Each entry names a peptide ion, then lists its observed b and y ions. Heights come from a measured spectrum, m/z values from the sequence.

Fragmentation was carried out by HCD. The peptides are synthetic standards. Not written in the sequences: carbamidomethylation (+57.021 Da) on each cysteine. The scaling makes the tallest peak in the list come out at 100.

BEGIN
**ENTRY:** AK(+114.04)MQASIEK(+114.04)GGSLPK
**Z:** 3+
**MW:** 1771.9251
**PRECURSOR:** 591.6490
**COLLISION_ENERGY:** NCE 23
147.113:7 (y1)
244.166:48 (y2)
314.182:26 (b2)
322.663:4 (b5^2)
357.250:4 (y3)
366.179:6 (b6^2)
400.735:27 (y7^2)
422.721:3 (b7^2)
444.282:5 (y4)
445.223:7 (b3)
465.256:27 (y8^2)
487.242:6 (b8^2)
501.303:14 (y5)
521.798:28 (y9^2)
558.325:70 (y6)
565.314:15 (y10^2)
600.833:21 (y11^2)
608.311:44 (b9^2)
636.822:7 (b10^2)
644.318:20 (b5)
664.862:13 (y12^2)
708.849:9 (b12^2)
730.382:100 (y13^2)
731.350:34 (b6)
765.391:36 (b13^2)
800.462:32 (y7)
813.917:3 (b14^2)
844.435:25 (b7)
851.451:6 (y14^2)
929.505:38 (y8)
973.477:14 (b8)
1042.589:5 (y9)
1129.621:5 (y10)
1200.658:3 (y11)
END

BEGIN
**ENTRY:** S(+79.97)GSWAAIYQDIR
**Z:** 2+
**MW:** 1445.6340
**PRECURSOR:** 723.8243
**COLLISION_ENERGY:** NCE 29
175.119:11 (y1)
225.027:5 (b2)
288.203:35 (y2)
312.059:24 (b3)
403.230:10 (y3)
498.138:6 (b4)
531.289:13 (y4)
568.298:5 (y9^2)
569.176:6 (b5)
694.352:73 (y5)
807.436:50 (y6)
878.473:100 (y7)
949.510:79 (y8)
1135.589:24 (y9)
END

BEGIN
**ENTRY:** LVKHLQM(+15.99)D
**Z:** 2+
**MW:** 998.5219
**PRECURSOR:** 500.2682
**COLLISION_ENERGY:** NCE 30
134.045:4 (y1)
213.160:38 (b2)
281.080:52 (y2)
360.232:11 (b6^2)
394.192:19 (y6^2)
409.139:14 (y3)
433.749:15 (b7^2)
443.726:23 (y7^2)
478.314:9 (b4)
522.223:9 (y4)
591.398:24 (b5)
659.282:25 (y5)
719.456:26 (b6)
787.377:100 (y6)
886.445:21 (y7)
END

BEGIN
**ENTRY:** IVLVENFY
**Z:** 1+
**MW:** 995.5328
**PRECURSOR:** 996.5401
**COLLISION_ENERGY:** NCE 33
182.081:2 (y1)
213.160:100 (b2)
326.244:81 (b3)
329.150:14 (y2)
425.312:13 (b4)
443.193:2 (y3)
554.355:7 (b5)
572.235:1 (y4)
668.398:4 (b6)
815.466:7 (b7)
END

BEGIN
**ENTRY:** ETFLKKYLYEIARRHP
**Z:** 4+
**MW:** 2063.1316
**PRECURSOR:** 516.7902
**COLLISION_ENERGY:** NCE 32
116.071:6 (y1)
231.098:3 (b2)
253.130:2 (y2)
375.230:6 (y6^2)
439.751:10 (y7^2)
439.907:2 (y10^3)
476.931:3 (b11^3)
482.605:4 (y11^3)
512.297:100 (b8^2)
521.283:49 (y8^2)
525.304:16 (y12^3)
562.998:15 (y13^3)
577.825:37 (y9^2)
604.677:7 (b14^3)
612.021:32 (y14^3)
645.704:11 (y15^3)
650.363:9 (b15^3)
659.357:32 (y10^2)
723.404:21 (y11^2)
787.452:9 (y12^2)
843.994:3 (y13^2)
END

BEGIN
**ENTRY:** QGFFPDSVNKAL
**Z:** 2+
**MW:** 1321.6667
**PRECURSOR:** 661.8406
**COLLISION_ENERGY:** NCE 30
132.102:20 (y1)
186.087:32 (b2)
203.139:10 (y2)
331.234:17 (y3)
333.156:100 (b3)
422.232:42 (y8^2)
445.277:19 (y4)
480.224:11 (b4)
495.766:15 (y9^2)
544.345:5 (y5)
596.293:7 (b11^2)
631.377:24 (y6)
746.404:12 (y7)
843.457:99 (y8)
990.525:28 (y9)
992.447:5 (b9)
1137.594:7 (y10)
1194.615:7 (y11)
END

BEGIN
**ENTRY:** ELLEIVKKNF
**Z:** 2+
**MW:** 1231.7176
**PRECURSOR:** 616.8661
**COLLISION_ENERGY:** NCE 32
166.086:9 (y1)
243.134:100 (b2)
280.129:11 (y2)
356.218:28 (b3)
374.739:5 (y6^2)
408.224:27 (y3)
413.258:3 (b7^2)
439.261:12 (y7^2)
485.261:19 (b4)
495.803:42 (y8^2)
534.327:12 (b9^2)
536.319:36 (y4)
552.345:11 (y9^2)
635.388:36 (y5)
748.472:37 (y6)
825.508:6 (b7)
877.514:35 (y7)
953.603:4 (b8)
990.598:24 (y8)
END

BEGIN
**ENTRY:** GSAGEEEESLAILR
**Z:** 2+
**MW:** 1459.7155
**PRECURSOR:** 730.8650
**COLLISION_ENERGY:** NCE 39
145.061:17 (b2)
175.119:76 (y1)
216.098:9 (b3)
273.119:13 (b4)
288.203:47 (y2)
401.287:34 (y3)
402.162:3 (b5)
472.324:60 (y4)
585.408:32 (y5)
672.440:100 (y6)
801.483:93 (y7)
930.525:93 (y8)
1059.568:90 (y9)
1188.611:21 (y10)
1245.632:44 (y11)
1316.669:6 (y12)
END

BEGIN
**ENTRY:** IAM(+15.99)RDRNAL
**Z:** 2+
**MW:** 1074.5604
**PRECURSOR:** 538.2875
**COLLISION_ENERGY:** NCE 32
132.102:7 (y1)
185.128:17 (b2)
203.139:5 (y2)
372.709:10 (y6^2)
380.200:10 (b6^2)
437.222:10 (b7^2)
446.227:7 (y7^2)
472.740:8 (b8^2)
473.283:36 (y4)
481.745:100 (y8^2)
488.265:2 (b4)
588.310:14 (y5)
603.292:12 (b5)
END

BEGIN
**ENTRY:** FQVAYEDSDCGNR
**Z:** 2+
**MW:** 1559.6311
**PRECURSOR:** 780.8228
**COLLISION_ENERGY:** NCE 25
175.119:2 (y1)
276.134:100 (b2)
346.183:3 (y3)
375.203:37 (b3)
446.240:16 (b4)
506.214:8 (y4)
558.207:3 (y9^2)
609.303:5 (b5)
621.241:3 (y5)
643.259:5 (y11^2)
707.289:2 (y12^2)
708.273:11 (y6)
738.346:3 (b6)
823.300:18 (y7)
853.373:1 (b7)
952.343:29 (y8)
1115.406:38 (y9)
1186.443:48 (y10)
1285.511:39 (y11)
END

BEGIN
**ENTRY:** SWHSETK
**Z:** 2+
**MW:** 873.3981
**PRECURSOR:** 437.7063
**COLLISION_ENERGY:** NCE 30
147.113:24 (y1)
248.160:44 (y2)
274.119:25 (b2)
301.151:50 (y5^2)
377.203:7 (y3)
394.190:13 (y6^2)
411.178:25 (b3)
464.235:48 (y4)
498.210:6 (b4)
601.294:100 (y5)
627.252:9 (b5)
728.300:2 (b6)
787.373:3 (y6)
END

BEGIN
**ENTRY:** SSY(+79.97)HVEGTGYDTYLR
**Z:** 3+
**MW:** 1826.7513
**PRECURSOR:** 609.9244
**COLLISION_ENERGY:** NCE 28
175.119:12 (y1)
288.203:7 (y2)
392.139:3 (b6^2)
451.266:19 (y3)
552.314:56 (y4)
555.160:15 (b4)
654.228:15 (b5)
667.341:100 (y5)
783.271:22 (b6)
827.351:11 (y13^2)
830.404:23 (y6)
840.292:13 (b7)
887.426:44 (y7)
998.362:24 (b9)
1045.495:14 (y9)
END

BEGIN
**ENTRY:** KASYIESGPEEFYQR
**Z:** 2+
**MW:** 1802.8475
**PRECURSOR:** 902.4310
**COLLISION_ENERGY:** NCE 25
175.119:13 (y1)
200.139:14 (b2)
287.171:9 (b3)
303.178:6 (y2)
450.235:18 (b4)
466.241:8 (y3)
563.319:44 (b5)
596.280:3 (b11^2)
613.309:17 (y4)
677.817:3 (y11^2)
692.361:41 (b6)
742.352:13 (y5)
759.349:4 (y12^2)
779.393:28 (b7)
802.865:5 (y13^2)
836.415:21 (b8)
838.384:12 (y14^2)
871.394:6 (y6)
968.447:41 (y7)
1025.469:61 (y8)
1062.510:8 (b10)
1112.501:89 (y9)
1191.553:10 (b11)
1241.543:100 (y10)
1338.621:6 (b12)
1354.627:40 (y11)
1517.691:18 (y12)
1604.723:33 (y13)
1629.743:8 (b14)
1675.760:18 (y14)
END